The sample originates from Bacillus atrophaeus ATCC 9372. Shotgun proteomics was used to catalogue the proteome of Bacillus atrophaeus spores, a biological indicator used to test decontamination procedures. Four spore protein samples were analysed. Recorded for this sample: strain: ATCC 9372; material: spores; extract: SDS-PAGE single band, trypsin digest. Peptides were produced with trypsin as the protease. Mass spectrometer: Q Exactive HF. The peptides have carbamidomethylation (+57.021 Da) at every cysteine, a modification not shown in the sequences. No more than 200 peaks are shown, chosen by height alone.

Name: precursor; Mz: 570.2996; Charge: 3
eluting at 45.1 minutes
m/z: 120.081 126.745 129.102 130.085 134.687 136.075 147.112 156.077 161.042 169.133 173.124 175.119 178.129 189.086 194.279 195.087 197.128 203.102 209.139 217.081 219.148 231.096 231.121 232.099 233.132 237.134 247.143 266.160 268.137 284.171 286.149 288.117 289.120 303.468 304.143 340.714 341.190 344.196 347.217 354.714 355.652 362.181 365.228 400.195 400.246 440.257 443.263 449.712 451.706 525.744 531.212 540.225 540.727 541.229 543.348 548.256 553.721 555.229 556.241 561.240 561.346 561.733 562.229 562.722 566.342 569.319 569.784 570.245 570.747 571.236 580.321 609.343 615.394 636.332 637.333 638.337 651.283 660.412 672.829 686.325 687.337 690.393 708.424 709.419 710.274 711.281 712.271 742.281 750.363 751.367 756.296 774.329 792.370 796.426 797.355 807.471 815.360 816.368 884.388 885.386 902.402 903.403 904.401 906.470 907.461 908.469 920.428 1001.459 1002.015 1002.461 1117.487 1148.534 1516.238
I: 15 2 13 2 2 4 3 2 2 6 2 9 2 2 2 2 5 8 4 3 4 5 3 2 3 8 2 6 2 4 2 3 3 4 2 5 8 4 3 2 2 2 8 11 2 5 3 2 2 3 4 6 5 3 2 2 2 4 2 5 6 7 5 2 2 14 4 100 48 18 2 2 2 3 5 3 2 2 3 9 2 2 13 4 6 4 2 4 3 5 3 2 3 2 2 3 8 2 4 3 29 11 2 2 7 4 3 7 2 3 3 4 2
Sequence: KHVPVFVSEDMVGHK (very high, 99%)
Modified residues: none; Chemical formula: C77H121N21O21S; Cleavages seen: 12 of 14; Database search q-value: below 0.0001; Measured neutral mass: 1707.877 Da
Fragment matches: 902.40 = y8, 120.08 = imm(F), 129.10 = y1-H2O, 708.42 = b6, 903.40 = y8 isotope, 686.33 = y6, 341.19 = y3, 815.36 = y7, 365.23 = b3, 1001.46 = y9, 266.16 = b2, 561.35 = b5, 440.26 = y4, 884.39 = y8-H2O, 1148.53 = y10, 284.17 = y2, 344.20 = int. PVF, 672.83 = y12++, 347.22 = b3-H2O, 443.26 = int. VPVF, 807.47 = b7, 147.11 = y1, 885.39 = y8-H2O isotope, 1002.46 = y9 isotope, 904.40 = y8 2nd isotope, 451.71 = y8++, 816.37 = y7 isotope, 286.15 = y5++, 797.36 = y7-H2O, 354.71 = b6++, 543.35 = b5-H2O, 690.39 = b6-H2O, 130.09 = y1-NH3